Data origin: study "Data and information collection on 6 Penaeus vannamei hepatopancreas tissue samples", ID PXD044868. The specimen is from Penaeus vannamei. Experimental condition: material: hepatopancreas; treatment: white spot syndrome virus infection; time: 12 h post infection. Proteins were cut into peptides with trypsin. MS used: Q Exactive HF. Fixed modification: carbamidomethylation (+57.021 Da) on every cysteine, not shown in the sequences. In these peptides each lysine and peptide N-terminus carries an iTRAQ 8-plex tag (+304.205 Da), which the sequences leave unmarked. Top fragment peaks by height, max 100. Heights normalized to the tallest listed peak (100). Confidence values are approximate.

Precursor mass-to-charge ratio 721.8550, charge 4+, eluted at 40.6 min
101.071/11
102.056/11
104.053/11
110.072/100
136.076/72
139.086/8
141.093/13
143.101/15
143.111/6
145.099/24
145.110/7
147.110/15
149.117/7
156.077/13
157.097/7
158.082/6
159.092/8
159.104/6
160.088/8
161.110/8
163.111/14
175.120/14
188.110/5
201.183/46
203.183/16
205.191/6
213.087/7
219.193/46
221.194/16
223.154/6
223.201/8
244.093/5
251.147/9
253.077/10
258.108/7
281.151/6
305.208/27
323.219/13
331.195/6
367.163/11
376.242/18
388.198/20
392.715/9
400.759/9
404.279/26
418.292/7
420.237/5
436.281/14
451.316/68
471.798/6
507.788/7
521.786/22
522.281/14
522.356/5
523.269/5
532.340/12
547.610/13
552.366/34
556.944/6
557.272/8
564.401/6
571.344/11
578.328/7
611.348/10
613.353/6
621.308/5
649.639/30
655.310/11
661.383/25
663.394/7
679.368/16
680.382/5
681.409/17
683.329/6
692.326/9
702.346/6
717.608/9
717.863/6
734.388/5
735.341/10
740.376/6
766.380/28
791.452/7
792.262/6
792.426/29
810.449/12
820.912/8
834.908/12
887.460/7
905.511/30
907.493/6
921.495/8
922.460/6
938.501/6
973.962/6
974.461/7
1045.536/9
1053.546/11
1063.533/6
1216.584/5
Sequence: VQEMLHICTDHYDQEETK, probability 99%
Modifications: only the fixed ones
Elemental formula: C109[13C]14H194N32[15N]2O41S2
Theoretical neutral mass: 2883.3993 Da
Precursor mass error: -2.9 ppm
Matched intensity: 48%
Bond coverage: 15 of 17
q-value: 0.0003
Protein's organism: Penaeus vannamei
Measured neutral mass: 2883.391 Da
Residues the ladder does not order: C8-D10
Peak identities:
* 451.316 = y1
* 552.366 = y2
* 681.409 = y3
* 810.449 = y4
* 938.501 = y5
* 1053.546 = y6
* 1216.584 = y7
* 404.279 = b1
* 532.340 = b2
* 661.383 = b3
* 792.426 = b4
* 905.511 = b5
* 521.786 = b6^2
* 578.328 = b7^2
* 766.380 = b10^2
* 834.908 = b11^2
* 556.944 = b11^3
* 973.962 = b13^2
* 649.639 = b13^3
* 692.326 = b14^3
* 735.341 = b15^3
* 663.394 = y3-18
* 921.495 = y5-17
* 717.608 = precursor-17^4
* 244.093 = int. DQ
* 258.108 = int. QE
* 101.071 = Imm-Q
* 102.056 = Imm-E
* 104.053 = Imm-M
* 110.072 = Imm-H
* 136.076 = Imm-Y
* 717.863 = precursor-17^4 13C
* 974.461 = b13^2 13C